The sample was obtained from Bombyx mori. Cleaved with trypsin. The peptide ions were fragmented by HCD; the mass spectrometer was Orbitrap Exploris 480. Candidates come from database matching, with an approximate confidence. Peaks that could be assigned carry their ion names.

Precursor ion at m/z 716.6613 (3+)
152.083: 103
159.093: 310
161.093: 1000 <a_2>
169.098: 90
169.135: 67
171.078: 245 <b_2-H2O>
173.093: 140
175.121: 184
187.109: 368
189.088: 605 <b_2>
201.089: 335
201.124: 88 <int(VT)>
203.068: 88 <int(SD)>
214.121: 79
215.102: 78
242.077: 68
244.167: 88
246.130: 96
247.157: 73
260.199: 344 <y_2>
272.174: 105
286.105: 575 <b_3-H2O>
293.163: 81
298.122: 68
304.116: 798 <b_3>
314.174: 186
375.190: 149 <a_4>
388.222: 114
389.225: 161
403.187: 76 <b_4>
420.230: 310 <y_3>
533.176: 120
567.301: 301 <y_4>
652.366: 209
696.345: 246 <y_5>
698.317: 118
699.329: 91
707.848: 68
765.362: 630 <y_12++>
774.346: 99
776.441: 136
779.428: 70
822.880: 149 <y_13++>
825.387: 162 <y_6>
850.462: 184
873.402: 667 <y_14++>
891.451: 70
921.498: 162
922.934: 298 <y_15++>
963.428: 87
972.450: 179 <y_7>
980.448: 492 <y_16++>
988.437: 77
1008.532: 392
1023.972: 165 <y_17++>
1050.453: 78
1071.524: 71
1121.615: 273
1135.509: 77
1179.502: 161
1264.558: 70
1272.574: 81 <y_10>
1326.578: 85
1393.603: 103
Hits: {"TSDVTDTRGNEFEEFC(+57.02)LK": "99%"}
Mods: carbamidomethylation on C16
Chemical formula: C90H138N24O35S
Monoisotopic mass: 2146.9477 Da
Precursor error: +6.7 ppm
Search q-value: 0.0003
Protein: RNA helicase (A0A8R2LZM7)